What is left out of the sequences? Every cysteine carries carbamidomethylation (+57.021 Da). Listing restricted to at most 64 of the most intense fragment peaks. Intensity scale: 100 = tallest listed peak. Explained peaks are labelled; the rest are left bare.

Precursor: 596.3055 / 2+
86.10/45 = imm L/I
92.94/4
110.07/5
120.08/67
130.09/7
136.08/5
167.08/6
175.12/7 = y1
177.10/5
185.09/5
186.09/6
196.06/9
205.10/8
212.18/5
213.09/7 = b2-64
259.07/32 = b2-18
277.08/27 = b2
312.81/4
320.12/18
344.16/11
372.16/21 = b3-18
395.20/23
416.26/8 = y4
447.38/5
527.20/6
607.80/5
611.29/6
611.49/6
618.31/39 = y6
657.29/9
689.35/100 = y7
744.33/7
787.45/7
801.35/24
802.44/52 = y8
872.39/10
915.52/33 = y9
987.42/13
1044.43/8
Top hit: EM[+15.9949]ILASDLAGR 0.99
Monoisotopic mass: 1190.5965 Da; Precursor mass error: -0.1 ppm; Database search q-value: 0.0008; Observed mass: 1190.596 Da

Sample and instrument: organism=Paramecium tetraurelia. Enzymatic digestion was performed using trypsin. Instrument of acquisition: timsTOF Pro 2.